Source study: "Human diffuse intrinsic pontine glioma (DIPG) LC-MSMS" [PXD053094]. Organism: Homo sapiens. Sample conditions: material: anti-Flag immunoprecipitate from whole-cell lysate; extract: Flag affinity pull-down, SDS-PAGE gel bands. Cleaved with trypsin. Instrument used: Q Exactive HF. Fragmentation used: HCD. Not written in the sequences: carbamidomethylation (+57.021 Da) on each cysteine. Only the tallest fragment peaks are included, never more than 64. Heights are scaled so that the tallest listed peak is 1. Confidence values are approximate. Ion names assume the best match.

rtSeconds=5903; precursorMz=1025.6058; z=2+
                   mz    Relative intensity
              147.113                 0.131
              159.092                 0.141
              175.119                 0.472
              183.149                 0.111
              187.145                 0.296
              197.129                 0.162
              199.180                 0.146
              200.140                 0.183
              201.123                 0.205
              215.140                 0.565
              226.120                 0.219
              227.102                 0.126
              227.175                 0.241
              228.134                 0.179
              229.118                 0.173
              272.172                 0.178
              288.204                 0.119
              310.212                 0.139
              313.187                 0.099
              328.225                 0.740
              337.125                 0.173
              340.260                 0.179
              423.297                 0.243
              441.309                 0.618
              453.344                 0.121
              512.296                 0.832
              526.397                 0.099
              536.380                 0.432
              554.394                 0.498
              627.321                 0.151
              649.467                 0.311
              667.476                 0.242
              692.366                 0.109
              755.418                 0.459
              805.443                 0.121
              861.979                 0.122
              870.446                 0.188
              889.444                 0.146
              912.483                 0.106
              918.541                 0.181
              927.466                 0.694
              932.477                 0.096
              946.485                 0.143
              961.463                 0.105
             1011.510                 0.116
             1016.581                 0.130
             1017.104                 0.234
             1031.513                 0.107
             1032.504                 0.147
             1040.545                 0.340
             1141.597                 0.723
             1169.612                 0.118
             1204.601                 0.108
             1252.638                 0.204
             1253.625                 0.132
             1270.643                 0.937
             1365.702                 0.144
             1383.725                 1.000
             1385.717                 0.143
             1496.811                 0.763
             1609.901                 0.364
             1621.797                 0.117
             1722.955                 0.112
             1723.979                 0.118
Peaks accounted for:
m/z 175.119: y1 +R
m/z 288.204: y2 +I
m/z 512.296: y4 +HS
m/z 627.321: y5 +D
m/z 755.418: y6 +K
m/z 870.446: y7 +D
m/z 927.466: y8 +G
m/z 1040.545: y9 +L
m/z 1141.597: y10 +T
m/z 1270.643: y11 +E
m/z 1383.725: y12 +L
m/z 692.366: y12²⁺
m/z 1496.811: y13 +L
m/z 1609.901: y14 +L
m/z 805.443: y14²⁺
m/z 918.541: y16²⁺ +LL
m/z 215.140: b2 +TI
m/z 328.225: b3 +L
m/z 441.309: b4 +L
m/z 554.394: b5 +L
m/z 667.476: b6 +L
m/z 1252.638: y11-H2O
m/z 1253.625: y11-NH3
m/z 1365.702: y12-H2O
m/z 197.129: b2-H2O
m/z 310.212: b3-H2O
m/z 423.297: b4-H2O
m/z 536.380: b5-H2O
m/z 649.467: b6-H2O
m/z 187.145: a2
m/z 526.397: a5
m/z 199.180: IL-CO internal
m/z 201.123: SI internal
m/z 227.175: IL internal
m/z 340.260: ILL internal
m/z 453.344: ILLL internal
Plausible peptides:
- TILLLLLETLGDKDHSIR: secure, 99%
Theoretical neutral mass: 2049.1834 Da; Error: +6.7 ppm; Matched intensity: 77%; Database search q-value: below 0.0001; Protein match: CLIP-associating protein 1 (CLASP1, Q7Z460); Position in protein: 1346-1363; Protein's organism: Homo sapiens; Observed mass: 2049.197 Da; Order taken from the database: T1-I2, H15-S16